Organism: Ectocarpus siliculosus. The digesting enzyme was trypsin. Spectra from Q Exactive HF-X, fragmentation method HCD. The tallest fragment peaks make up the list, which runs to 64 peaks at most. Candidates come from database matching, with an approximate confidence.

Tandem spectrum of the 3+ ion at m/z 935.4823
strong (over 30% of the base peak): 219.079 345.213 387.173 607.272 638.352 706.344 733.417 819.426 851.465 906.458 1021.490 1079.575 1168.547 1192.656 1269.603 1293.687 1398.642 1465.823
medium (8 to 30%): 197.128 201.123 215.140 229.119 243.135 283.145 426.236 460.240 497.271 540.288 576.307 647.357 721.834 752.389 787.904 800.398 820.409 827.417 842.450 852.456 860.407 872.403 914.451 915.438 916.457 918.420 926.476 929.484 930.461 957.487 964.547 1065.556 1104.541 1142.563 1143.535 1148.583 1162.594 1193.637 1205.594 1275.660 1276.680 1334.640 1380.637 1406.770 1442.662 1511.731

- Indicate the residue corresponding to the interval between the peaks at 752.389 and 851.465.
  The gap amounts to 99.076; the matching residue is valine (V) at residue mass 99.068.

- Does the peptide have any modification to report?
  Yes. Mods: oxidation on M22.

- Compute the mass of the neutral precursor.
  2803.425 Da = 3 × (m/z − 1.00728).

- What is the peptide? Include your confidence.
  KPAEAPSAVLDLTLETFDSIVM[Oxidation]DPTK
Conf.: very strong

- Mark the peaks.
  y9 at 1021.490, y11 at 1269.603, y6 at 706.344, b9 at 851.465, y10 at 1168.547, b11 at 1079.575, y12 at 1398.642, y3 at 345.213, y8 at 906.458, y5 at 607.272, b13-H2O++ at 638.352, b12 at 1192.656, y7 at 819.426, b8 at 752.389, b11++ at 540.288, b10 at 964.547, y4 at 460.240, b13++ at 647.357, y12-CH4SO at 1334.640, internal-SI at 201.123, internal-LT at 215.140, internal-LD at 229.119, y9-CH4SO at 957.487, b4 at 426.236, b5 at 497.271, y13 at 1511.731, internal-LE at 243.135, y12-H2O at 1380.637, precursor-H2O+++ at 929.484, b6-H2O at 576.307, b13-NH3 at 1276.680, internal-LT-H2O at 197.128

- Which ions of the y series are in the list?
  y3, y4, y5, y6, y7, y8, y9, y10, y11, y12 and y13.

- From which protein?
  protein disulfide-isomerase (Pdi1, D8LR34), residues 139 to 164.